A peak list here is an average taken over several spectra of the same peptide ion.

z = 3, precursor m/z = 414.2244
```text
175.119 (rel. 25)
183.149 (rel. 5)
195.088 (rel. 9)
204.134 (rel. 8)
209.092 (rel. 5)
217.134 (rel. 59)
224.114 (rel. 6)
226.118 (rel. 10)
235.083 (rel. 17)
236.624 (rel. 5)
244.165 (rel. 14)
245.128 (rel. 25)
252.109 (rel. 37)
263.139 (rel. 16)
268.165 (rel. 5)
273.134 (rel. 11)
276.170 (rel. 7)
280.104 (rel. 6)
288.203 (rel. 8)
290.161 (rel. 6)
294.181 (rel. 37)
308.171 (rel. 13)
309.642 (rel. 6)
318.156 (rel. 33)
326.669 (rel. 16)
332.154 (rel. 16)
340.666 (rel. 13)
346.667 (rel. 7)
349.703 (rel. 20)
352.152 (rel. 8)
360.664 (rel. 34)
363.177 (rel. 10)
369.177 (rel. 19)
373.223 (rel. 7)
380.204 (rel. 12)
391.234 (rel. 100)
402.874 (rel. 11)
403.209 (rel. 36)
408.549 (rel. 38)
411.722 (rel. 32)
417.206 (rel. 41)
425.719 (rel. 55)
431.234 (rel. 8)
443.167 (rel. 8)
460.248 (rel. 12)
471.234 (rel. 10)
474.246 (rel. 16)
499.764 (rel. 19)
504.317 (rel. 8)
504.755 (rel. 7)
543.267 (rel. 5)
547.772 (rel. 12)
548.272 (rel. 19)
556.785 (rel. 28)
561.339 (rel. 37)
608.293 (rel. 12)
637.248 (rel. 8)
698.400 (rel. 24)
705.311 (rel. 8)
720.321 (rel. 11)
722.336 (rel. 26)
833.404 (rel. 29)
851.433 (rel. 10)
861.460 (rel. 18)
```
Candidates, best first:
#1 KNHYHGLPFK 99%
Molecular formula: C59H85N17O13
Calculated mass: 1239.6513 Da
Explained intensity: 68%
Bond coverage: 8 of 9
Protein: Glutamate synthase [NADPH] large chain (gltB, P09831)
Position in protein: 1126-1135
Protein's organism: Escherichia coli
Order not fixed by the main ion series: F9-K10
Peak assignments:
195.09: internal HG
217.13: internal PF-CO
224.11: internal NH-CO
226.12: b2-NH3
245.13: internal PF
252.11: internal NH
268.17: internal GLP
276.17: y2-H2O
294.18: y2
308.17: internal HGL
332.15: b5-NH3^2
340.67: b5^2
349.70: y6^2
360.66: b6-NH3^2
363.18: b3-NH3
369.18: b6^2
373.22: y3-H2O
380.20: b3
391.23: y3
408.55: p-NH3^3
417.21: b7-NH3^2
425.72: b7^2
431.23: y7^2
471.23: internal YHGL
474.25: b8^2
499.76: y8^2
504.32: y4
543.27: b4
548.27: y9-NH3^2
556.79: y9^2
561.34: y5
698.40: y6
720.32: b6-NH3
833.40: b7-NH3
861.46: y7

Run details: The sample analysed here came from Escherichia coli. Fragmentation was carried out by HCD.